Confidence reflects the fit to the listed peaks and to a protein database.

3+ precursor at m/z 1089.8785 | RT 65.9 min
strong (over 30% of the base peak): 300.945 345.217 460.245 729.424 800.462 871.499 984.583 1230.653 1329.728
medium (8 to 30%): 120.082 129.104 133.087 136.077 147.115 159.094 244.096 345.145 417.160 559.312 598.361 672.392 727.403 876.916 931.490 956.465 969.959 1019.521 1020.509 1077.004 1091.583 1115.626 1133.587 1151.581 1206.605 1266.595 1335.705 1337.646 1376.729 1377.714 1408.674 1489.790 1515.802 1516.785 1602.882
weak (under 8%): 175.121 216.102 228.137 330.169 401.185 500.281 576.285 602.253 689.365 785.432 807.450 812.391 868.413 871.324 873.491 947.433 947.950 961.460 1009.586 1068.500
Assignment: LKEQVEGFGYN[Deamidated]AATNEWVDMIAAGIVDPTK
How sure: secure, 98%
Modifications: deamidation on N11
Theoretical neutral mass: 3266.5805 Da
Precursor mass error: +10.1 ppm
Matched intensity: 74%
Observed mass: 3266.614 Da
Peak labels: 871.499: y9, 1230.653: y12, 345.217: y3, 800.462: y8, 729.424: y7, 1329.728: y13, 984.583: y10, 460.245: y4, 159.094: imm W, 876.916: b16++, 1115.626: y11, 1515.802: y14, 129.104: y1-H2O, 931.490: b8, 559.312: y5, 727.403: b6, 1151.581: b10, 672.392: y6, 1408.674: b13, 1077.004: b19++, 598.361: b5, 147.115: y1, 969.959: b17++, 244.096: NE internal, 1266.595: b11, 1133.587: b10-H2O, 1337.646: b12, 120.082: imm F, 136.077: imm Y, 345.145: TNE internal, 868.413: b16-NH3++, 228.137: QV internal, 812.391: b15++, 1068.500: b19-NH3++, 401.185: WVD internal, 576.285: b10++, 216.102: TN internal, 961.460: b17-NH3++

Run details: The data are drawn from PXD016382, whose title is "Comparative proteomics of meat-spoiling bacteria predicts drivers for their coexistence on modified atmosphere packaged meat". The peptides result from digestion with trypsin. How were the spectra acquired? On Q Exactive HF-X, using HCD.